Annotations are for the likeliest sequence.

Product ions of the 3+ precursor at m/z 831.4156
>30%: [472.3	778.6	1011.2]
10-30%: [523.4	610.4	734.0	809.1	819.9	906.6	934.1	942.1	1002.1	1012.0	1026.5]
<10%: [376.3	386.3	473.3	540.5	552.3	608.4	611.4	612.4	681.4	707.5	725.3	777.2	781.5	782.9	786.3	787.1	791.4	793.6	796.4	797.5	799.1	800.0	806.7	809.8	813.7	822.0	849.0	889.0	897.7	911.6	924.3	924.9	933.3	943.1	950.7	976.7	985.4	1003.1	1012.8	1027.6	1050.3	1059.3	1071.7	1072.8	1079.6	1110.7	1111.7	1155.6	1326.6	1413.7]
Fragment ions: y1 (376.3), y2 (523.4), y3 (610.4), y4 (681.4), y5 (796.4), y6 (911.6), y7 (1026.5), y8 (1155.6), y10 (1326.6), y11 (1413.7), y11^2 (707.5), y15^2 (934.1), y17^2 (1011.2), b2 (472.3), b7 (950.7), b8 (1079.6), b12^2 (734.0), b13^2 (791.4), b14^2 (849.0), b15^2 (906.6), b16^2 (942.1), b17^2 (985.4), y5-H2O (778.6), y17-H2O^2 (1002.1), b4-H2O (608.4), b18-H2O^2 (1050.3), b2 13C (473.3), y3 13C (611.4), y5 13C (797.5), y7 13C (1027.6)
Candidate sequences:
#1 NK(+229.16)PGPNIESGNEDDDASFK(+229.16) (prob. 99%)
PTMs: a TMT 6/10/11-plex tag on K2 and a TMT 6/10/11-plex tag on K19; Calculated mass: 2491.2233 Da; Precursor mass error: +0.7 ppm; Residues whose order the peaks leave open: N1-K2, P3-G4, P5-I7, G10-N11

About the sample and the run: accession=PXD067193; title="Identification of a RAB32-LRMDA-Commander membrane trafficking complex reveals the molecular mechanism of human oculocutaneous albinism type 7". Sample: Homo sapiens. The proteins underwent trypsin digestion. Fragmentation technique: CID. The fragment scans are low resolution (about ±0.5 m/z).